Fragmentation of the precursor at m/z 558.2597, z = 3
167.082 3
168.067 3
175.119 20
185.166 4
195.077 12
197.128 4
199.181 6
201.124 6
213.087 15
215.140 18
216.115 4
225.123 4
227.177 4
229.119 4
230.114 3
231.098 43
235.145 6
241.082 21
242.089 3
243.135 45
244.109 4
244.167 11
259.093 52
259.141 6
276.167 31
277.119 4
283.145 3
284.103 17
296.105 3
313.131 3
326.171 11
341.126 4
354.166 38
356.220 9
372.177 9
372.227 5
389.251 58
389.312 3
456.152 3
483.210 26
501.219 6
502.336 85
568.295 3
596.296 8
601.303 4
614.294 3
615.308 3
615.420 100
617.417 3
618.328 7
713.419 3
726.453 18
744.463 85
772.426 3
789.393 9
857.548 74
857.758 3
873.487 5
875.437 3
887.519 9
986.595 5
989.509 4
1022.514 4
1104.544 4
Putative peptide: WN(-17.03)GDIDSIFDDHKK, 35%
Peak identities:
| m/z | ion |
|---|---|
| 284.103 | b2 |
| 313.131 | a3 |
| 341.126 | b3 |
| 456.152 | b4 |
| 789.393 | y6 |
| 989.509 | y8 |
| 1104.544 | y9 |

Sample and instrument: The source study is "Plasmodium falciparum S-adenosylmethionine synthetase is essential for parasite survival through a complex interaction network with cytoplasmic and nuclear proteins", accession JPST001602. Experimental condition: organism: Plasmodium falciparum; strain: NF54; extract: streptavidin pull-down of biotinylated proteins; method: nanoLC-MS/MS Orbitrap Exploris 480 DDA positive mode. Digest: trypsin. The experiment used HCD for fragmentation.